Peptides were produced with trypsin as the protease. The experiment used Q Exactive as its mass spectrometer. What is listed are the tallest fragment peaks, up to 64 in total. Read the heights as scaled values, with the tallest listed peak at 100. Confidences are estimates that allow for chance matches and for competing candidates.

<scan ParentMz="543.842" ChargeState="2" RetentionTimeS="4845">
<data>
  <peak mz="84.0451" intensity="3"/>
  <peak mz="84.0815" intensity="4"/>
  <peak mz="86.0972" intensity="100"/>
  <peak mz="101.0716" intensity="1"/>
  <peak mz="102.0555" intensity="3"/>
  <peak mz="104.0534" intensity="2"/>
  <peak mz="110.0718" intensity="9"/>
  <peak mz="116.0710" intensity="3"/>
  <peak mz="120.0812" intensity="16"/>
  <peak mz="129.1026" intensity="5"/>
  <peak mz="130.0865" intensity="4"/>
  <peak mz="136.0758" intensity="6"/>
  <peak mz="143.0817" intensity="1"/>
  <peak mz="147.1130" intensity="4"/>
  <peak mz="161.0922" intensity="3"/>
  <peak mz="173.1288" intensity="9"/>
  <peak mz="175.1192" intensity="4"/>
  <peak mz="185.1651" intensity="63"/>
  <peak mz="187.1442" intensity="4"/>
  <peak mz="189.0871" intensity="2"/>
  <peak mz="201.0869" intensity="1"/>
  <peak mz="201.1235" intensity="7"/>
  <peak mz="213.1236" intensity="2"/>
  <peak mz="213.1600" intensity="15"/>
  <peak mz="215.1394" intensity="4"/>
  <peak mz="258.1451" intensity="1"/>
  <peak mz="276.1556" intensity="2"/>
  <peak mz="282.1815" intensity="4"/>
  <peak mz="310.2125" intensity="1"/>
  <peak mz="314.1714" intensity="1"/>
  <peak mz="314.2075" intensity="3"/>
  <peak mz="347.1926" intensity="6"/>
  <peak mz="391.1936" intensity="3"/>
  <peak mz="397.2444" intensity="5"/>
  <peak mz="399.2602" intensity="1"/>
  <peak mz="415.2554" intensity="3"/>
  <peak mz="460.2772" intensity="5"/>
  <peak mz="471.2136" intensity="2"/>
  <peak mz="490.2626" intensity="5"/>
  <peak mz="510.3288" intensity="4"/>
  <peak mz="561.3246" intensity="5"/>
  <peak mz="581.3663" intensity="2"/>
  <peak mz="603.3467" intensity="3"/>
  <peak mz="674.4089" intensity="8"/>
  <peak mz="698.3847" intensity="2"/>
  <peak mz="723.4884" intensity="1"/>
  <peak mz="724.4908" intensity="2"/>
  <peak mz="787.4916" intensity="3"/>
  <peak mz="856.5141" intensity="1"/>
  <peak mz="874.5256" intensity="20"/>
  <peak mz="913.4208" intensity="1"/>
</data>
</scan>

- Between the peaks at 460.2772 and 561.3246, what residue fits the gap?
  Here the gap is 101.0474, a match for threonine (T) with its residue mass of 101.0477.

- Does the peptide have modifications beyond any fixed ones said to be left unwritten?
  None to report.

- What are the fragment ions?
  y1 +K	147.1130
y2 +E	276.1556
y3 +A	347.1926
y4 +L	460.2772
y5 +T	561.3246
y6 +L	674.4089
y7 +I	787.4916
y8 +S	874.5256
b2 +VI	213.1600
y1-H2O	129.1026
y1-NH3	130.0865
y2-H2O	258.1451
y8-H2O	856.5141
b3-H2O	282.1815
a2	185.1651
internal IS-CO	173.1288
internal LT-CO	187.1442
internal AE	201.0869
internal IS	201.1235
internal LT	215.1394
internal LAE	314.1714
internal ISI	314.2075
internal LTLA	399.2602
internal SILT	415.2554
immonium E-H2O	84.0451
immonium K-NH3	84.0815
immonium L/I	86.0972
immonium E	102.0555

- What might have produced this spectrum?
  VISILTLAEK
Confidence: 99%
Could also be: none

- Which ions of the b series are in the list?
  b2.

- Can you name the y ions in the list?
  y1, y2, y3, y4, y5, y6, y7 and y8.

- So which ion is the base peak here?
  The peak at m/z 86.0972 is assigned to immonium L/I, which represents the immonium ion of leucine or isoleucine.